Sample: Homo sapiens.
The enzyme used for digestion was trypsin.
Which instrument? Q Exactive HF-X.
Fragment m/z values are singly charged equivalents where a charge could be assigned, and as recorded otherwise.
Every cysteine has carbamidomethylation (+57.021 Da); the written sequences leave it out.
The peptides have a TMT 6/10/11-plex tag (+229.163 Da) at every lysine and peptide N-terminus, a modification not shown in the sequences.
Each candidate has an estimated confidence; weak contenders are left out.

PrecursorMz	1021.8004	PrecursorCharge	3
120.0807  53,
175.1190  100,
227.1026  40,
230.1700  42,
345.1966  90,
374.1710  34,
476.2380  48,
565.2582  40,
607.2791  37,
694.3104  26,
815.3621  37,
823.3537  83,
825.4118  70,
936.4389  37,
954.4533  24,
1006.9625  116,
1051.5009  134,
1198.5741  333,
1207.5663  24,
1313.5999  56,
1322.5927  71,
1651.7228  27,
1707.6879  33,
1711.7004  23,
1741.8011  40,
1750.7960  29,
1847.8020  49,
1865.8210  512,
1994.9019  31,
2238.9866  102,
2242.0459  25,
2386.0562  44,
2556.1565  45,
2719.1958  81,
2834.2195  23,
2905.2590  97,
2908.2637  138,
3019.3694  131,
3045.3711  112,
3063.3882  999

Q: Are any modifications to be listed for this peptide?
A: No, none to report.

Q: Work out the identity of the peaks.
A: 175.1190 (y1 +R), 565.2582 (y5), 825.4118 (y7 +FL), 954.4533 (y8 +E), 1051.5009 (y9 +P), 1198.5741 (y10 +F), 1313.5999 (y11 +D), 1741.8011 (y16), 2719.1958 (y24), 345.1966 (b1 +D), 476.2380 (b2 +M), 607.2791 (b3 +M), 694.3104 (b4 +S), 823.3537 (b5 +E), 936.4389 (b6 +I), 1207.5663 (b8 +DR), 1322.5927 (b9 +D), 1651.7228 (b13), 1750.7960 (b14 +V), 1865.8210 (b15 +D), 2238.9866 (b18 +FPE), 2386.0562 (b19 +F), 2556.1565 (b21 +LG), 1847.8020 (b15-H2O), 3063.3882 (p), 227.1026 (int. PE), 374.1710 (int. FPE), 120.0807 (immonium F), 230.1700 (tag ion)

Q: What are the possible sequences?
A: DMMSEIDRDGNGTVDFPEFLGMMAR 99%

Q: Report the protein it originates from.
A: Calmodulin-like protein 3 (CALML3, P27482), residues 51 to 75.

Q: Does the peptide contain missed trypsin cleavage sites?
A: No cut occurred after R8, so the count is 1.